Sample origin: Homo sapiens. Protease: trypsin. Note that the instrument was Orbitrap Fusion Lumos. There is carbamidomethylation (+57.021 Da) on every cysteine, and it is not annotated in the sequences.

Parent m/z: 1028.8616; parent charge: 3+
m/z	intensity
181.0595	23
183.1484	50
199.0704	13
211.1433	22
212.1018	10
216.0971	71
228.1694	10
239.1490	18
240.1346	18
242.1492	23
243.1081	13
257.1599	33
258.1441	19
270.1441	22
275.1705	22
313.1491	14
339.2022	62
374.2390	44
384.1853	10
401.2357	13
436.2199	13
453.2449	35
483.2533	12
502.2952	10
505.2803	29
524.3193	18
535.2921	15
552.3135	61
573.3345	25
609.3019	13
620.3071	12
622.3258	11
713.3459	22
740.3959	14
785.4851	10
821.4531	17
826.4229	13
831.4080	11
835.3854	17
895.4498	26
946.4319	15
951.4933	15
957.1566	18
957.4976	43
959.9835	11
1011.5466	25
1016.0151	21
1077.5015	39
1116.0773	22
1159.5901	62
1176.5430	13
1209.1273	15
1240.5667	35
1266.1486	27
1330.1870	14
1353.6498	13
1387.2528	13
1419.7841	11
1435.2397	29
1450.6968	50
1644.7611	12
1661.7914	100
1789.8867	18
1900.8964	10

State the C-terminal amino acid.
K, lysine.

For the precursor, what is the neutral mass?
3083.563 Da, found by subtracting 1.00728 from the m/z and multiplying the difference by 3.

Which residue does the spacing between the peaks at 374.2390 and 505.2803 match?
The residue mass of methionine (M) is 131.0405, which matches the gap of 131.0413.

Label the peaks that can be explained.
- y2, 275.1705
- y3, 374.2390
- y4, 505.2803
- y5, 620.3071
- y7, 835.3854
- y9, 1077.5015
- y10, 1240.5667
- y11, 1353.6498
- y12, 1450.6968
- y14, 1661.7914
- y14++, 831.4080
- y15, 1789.8867
- y15++, 895.4498
- y17++, 1016.0151
- y19++, 1116.0773
- y20++, 1159.5901
- y21++, 1209.1273
- y22++, 1266.1486
- y23++, 1330.1870
- y25++, 1435.2397
- b2, 216.0971
- b3, 313.1491
- y2-H2O, 257.1599
- y2-NH3, 258.1441
- y8-NH3, 946.4319
- y14-NH3, 1644.7611
- y16-NH3, 1900.8964
- b2-NH3, 199.0704
- internal PL-CO, 183.1484
- internal PL, 211.1433
- internal PN, 212.1018
- internal LQ, 242.1492
- internal QN, 243.1081
- internal QPL, 339.2022
- internal STVL, 401.2357
- internal PLQN, 453.2449
- internal PLQNV, 552.3135

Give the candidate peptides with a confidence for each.
SQPLQNVSTVLQKPNPLYNQNTDMVQK (very high)

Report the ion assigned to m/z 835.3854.
The peak at m/z 835.3854 belongs to y7, i.e. the last 7 residues (NTDMVQK), charge 1+.

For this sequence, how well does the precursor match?
m/z calculated: 1028.8643. Resulting error: -2.6 ppm.

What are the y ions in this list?
y2, y3, y4, y5, y7, y9, y10, y11, y12, y14, y15, y17, y19, y20, y21, y22, y23 and y25.

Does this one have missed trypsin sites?
No missed cleavages.